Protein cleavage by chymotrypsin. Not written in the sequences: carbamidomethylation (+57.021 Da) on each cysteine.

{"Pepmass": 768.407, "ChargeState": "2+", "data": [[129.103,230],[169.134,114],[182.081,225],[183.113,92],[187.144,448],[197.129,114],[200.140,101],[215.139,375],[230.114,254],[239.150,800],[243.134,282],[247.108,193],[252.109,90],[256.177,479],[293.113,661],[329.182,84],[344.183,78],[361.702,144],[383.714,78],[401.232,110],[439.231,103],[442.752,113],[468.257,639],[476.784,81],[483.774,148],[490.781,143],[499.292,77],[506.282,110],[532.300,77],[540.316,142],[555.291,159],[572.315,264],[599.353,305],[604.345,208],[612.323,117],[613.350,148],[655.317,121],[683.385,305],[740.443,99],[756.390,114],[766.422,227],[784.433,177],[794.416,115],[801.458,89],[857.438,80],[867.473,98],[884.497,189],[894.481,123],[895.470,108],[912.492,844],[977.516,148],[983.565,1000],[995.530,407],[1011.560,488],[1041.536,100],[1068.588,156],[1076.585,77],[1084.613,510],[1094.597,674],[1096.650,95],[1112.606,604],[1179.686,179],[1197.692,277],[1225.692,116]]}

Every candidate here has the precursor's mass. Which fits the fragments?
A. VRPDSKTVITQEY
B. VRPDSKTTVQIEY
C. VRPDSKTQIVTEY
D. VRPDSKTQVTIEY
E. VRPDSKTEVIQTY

(D)

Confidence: almost certain
Peak identities: 182.081 y1+; 187.144 internal TI-CO; 197.129 internal TI-H2O; 215.139 internal TI; 230.114 internal TQ; 239.150 b2-NH3+; 243.134 internal IE; 256.177 b2+; 293.113 y2-H2O+; 329.182 internal TQV; 344.183 internal TIE; 383.714 b7-H2O++; 468.257 b4+; 506.282 b9++; 555.291 b5+; 604.345 b11-H2O++; 613.350 b11++; 683.385 b6+; 766.422 b7-H2O+; 784.433 b7+; 884.497 a8+; 894.481 b8-H2O+; 895.470 b8-NH3+; 912.492 b8+; 983.565 a9+; 1011.560 b9+; 1084.613 a10+; 1094.597 b10-H2O+; 1112.606 b10+; 1197.692 a11+; 1225.692 b11+